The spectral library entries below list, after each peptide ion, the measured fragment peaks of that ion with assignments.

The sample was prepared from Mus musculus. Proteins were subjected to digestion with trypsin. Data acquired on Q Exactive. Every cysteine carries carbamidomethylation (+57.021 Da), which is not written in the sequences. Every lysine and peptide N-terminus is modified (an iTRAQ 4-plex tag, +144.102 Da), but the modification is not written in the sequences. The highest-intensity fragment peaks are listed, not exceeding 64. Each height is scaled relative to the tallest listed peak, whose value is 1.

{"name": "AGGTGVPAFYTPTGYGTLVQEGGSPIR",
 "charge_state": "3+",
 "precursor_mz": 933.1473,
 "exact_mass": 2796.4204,
 "mz_array": [120.0810, 136.0760, 141.1020, 145.1090, 169.0970, 171.1130, 175.1190, 181.0970, 183.1490, 199.1080, 211.1450, 238.1180, 254.1500, 256.1290, 265.1180, 283.1440, 291.2150, 294.1650, 316.1650, 330.1890, 342.6940, 357.1760, 368.2300, 378.2140, 385.2560, 391.1950, 413.2260, 419.1910, 431.2370, 444.2320, 451.2340, 470.2470, 472.2880, 486.3040, 488.2580, 512.2630, 525.3520, 529.3100, 559.2510, 559.3320, 569.3160, 586.3300, 587.3270, 644.3410, 684.3800, 715.3750, 755.4180, 826.4070, 843.4320, 874.4900, 902.4850, 942.5000, 1055.5909, 1065.5510, 1148.5890, 1156.6320, 1166.5980, 1213.6530, 1376.7159, 1433.7371, 1534.7810, 1563.8080, 1614.8370, 1631.8490],
 "intensity_array": [0.19, 0.32, 0.03, 0.03, 0.09, 0.05, 0.12, 0.07, 0.06, 0.06, 0.03, 0.07, 0.04, 0.05, 0.03, 0.04, 0.04, 0.02, 0.08, 0.04, 0.05, 0.03, 0.08, 0.03, 0.08, 0.07, 0.03, 0.03, 0.05, 0.03, 0.04, 0.08, 0.04, 0.03, 0.51, 0.04, 0.03, 0.03, 0.05, 0.32, 0.05, 0.18, 1.00, 0.02, 0.03, 0.09, 0.32, 0.03, 0.16, 0.05, 0.17, 0.19, 0.07, 0.03, 0.03, 0.04, 0.03, 0.17, 0.04, 0.06, 0.04, 0.03, 0.03, 0.11],
 "label": ["imm F", "imm Y", "internal-PA-CO", "intact tag", "internal-PA", "internal-TP-CO", "y1", "internal-TP-H2O", "internal-PI-CO", "internal-TP", "internal-PI", "internal-PTG-H2O", "internal-GVP", "internal-PTG", "internal-YT", "", "", "", "internal-PAF", "b3", "", "internal-VQE", "y3-NH3", "", "y3", "", "b4-H2O", "internal-PTGY", "b4", "", "", "b5-H2O", "y4", "", "b5", "", "", "y5", "", "a6", "b6-H2O", "y6", "b6", "", "b7", "y7", "b8", "y8-NH3", "y8", "a9", "b9", "y9", "y10", "b10", "b11-H2O", "y11", "b11", "y12", "y13", "y14", "y15", "", "", "y16"]}
Assignment confidence: secure

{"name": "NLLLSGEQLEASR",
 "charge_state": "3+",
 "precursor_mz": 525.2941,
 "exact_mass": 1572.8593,
 "mz_array": [101.0710, 102.0550, 110.0710, 120.0810, 136.0760, 145.1090, 158.0920, 175.1190, 185.0920, 187.0710, 197.1290, 245.1240, 246.1570, 256.1290, 259.1520, 262.1510, 291.2150, 312.1780, 327.1660, 333.1880, 343.1850, 365.1950, 372.2360, 402.2450, 404.2990, 425.2620, 426.2340, 442.2790, 444.2200, 450.2820, 457.3260, 462.2310, 467.2250, 475.3360, 478.2780, 485.3210, 532.3580, 546.3740, 561.3150, 571.3210, 572.3310, 575.3150, 579.3290, 589.3320, 598.4050, 607.3220, 623.2810, 640.2900, 641.2910, 659.4580, 667.4260, 685.4370, 686.3470, 700.4490, 701.3730, 701.4500, 703.3740, 724.4470, 736.3650, 742.4580, 813.4090, 830.4350, 871.5060, 976.4680],
 "intensity_array": [0.09, 0.13, 0.16, 0.16, 0.45, 0.10, 0.06, 0.29, 0.09, 0.09, 0.06, 0.07, 0.07, 0.50, 0.11, 0.08, 0.55, 0.07, 1.00, 0.28, 0.09, 0.18, 0.38, 0.06, 0.14, 0.07, 0.08, 0.10, 0.10, 0.06, 0.14, 0.44, 0.07, 0.13, 0.16, 0.60, 0.06, 0.12, 0.26, 0.07, 0.11, 0.42, 0.06, 0.25, 0.24, 0.10, 0.07, 0.06, 0.07, 0.07, 0.08, 0.06, 0.16, 0.07, 0.07, 0.07, 0.20, 0.07, 0.08, 0.08, 0.07, 0.06, 0.07, 0.07],
 "label": ["imm Q", "imm E", "", "", "", "intact tag", "y1-NH3", "y1", "", "", "", "y2-NH3", "", "", "b1", "y2", "", "", "", "y3", "y6-H2O++", "", "b2", "", "", "", "", "", "y4-H2O", "", "a3", "y4", "", "", "", "b3", "", "", "", "", "", "y5", "", "", "b4", "", "", "", "", "", "b5-H2O", "b5", "y6-NH3", "", "", "", "y6", "b6-H2O", "", "b6", "", "", "b7", "y9"]}
Assignment confidence: secure